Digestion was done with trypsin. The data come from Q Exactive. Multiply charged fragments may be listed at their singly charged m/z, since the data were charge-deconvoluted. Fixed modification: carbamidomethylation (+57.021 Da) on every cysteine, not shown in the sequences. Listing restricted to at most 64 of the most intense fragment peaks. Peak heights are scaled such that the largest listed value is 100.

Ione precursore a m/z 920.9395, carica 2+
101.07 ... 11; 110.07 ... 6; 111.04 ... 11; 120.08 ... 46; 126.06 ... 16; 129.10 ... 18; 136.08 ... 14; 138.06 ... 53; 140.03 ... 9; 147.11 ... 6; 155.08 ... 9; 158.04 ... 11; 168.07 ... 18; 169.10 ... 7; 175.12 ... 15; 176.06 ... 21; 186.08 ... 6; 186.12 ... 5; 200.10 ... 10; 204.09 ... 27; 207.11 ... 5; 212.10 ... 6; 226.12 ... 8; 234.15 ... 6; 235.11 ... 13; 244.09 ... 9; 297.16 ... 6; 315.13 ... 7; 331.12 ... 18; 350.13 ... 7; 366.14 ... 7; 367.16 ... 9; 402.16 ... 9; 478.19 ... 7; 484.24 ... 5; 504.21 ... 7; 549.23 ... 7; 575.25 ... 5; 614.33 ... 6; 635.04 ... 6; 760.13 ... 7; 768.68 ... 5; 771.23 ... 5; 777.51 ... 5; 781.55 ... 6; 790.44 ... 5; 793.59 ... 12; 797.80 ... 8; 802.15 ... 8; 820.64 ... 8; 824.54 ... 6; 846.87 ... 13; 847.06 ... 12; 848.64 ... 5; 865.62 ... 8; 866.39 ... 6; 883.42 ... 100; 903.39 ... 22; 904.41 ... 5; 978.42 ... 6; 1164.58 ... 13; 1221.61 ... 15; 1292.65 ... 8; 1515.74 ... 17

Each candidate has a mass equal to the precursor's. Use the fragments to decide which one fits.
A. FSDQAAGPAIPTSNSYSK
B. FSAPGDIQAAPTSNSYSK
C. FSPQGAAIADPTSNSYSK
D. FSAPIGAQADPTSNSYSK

Choose A, FSDQAAGPAIPTSNSYSK. Count of matched b and y ions: 11 for A, 6 for B, 5 for C and 5 for D.

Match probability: 99%
Marked peaks: y1 (147.11), y2 (234.15), y4 (484.24), y8 (883.42), y11 (1164.58), y12 (1221.61), y13 (1292.65), b2 (235.11), b3 (350.13), b4 (478.19), b5 (549.23), y1-H2O (129.10), y8-NH3 (866.39), a2 (207.11), internal AAG (200.10), internal AGP (226.12), internal AAGP (297.16), internal DQA (315.13), internal SDQ (331.12), internal SDQA (402.16), imm(Q) (101.07), imm(F) (120.08), imm(Y) (136.08)